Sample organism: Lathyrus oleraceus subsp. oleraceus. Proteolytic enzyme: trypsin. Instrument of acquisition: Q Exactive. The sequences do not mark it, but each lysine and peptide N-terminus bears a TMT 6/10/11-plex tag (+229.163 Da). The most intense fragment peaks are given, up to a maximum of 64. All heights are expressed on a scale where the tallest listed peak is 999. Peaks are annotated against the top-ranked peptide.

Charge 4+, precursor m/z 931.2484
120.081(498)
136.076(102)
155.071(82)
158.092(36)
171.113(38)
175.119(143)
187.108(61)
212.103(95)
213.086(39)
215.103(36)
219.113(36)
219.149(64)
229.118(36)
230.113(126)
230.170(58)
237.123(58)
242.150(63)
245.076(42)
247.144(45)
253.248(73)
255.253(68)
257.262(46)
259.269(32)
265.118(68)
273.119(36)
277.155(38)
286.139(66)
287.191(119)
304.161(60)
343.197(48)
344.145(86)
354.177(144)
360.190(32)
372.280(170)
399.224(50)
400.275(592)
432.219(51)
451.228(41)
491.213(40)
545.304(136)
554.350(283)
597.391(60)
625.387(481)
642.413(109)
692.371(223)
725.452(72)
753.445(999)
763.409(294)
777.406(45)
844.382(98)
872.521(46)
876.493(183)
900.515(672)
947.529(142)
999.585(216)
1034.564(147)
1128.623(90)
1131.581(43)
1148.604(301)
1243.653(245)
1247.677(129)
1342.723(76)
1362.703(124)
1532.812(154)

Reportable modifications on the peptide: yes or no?
None to report.

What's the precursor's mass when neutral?
Neutral mass = 4 × (m/z − 1.00728) = 3720.964 Da.

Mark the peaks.
175.119 is y1 +R | 304.161 is y2 +E | 432.219 is y3 +Q | 545.304 is y4 +L | 692.371 is y5 +F | 763.409 is y6 +A | 876.493 is y7 +L | 947.529 is y8 +A | 1034.564 is y9 +S | 1148.604 is y10 +N | 1247.677 is y11 +V | 1362.703 is y12 +D | 1532.812 is y14 +GL | 287.191 is b1 +G | 400.275 is b2 +I | 554.350 is b4 +PG | 625.387 is b5 +A | 753.445 is b6 +Q | 900.515 is b7 +F | 999.585 is b8 +V | 1128.623 is b9 +E | 1243.653 is b10 +D | 1342.723 is b11 +V | 158.092 is y1-NH3 | 1131.581 is y10-NH3 | 372.280 is a2 | 597.391 is a5 | 725.452 is a6 | 872.521 is a7 | 171.113 is internal LG | 187.108 is internal DV-CO | 212.103 is internal QT-H2O | 215.103 is internal DV | 219.113 is internal AF | 219.149 is internal FV-CO | 229.118 is internal VE | 230.113 is internal QT | 237.123 is internal TY-CO | 242.150 is internal QL | 245.076 is internal ED | 247.144 is internal FV | 265.118 is internal TY | 273.119 is internal NSA | 277.155 is internal YL | 286.139 is internal GLD | 343.197 is internal LTQ | 344.145 is internal VED | 354.177 is internal PGAQ | 399.224 is internal LGLD | 491.213 is internal FVED | 120.081 is imm. F | 136.076 is imm. Y | 230.170 is cleaved tag

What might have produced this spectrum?
GIPGAQFVEDVQTYLTQLGLDVNSALAFLQER (99%)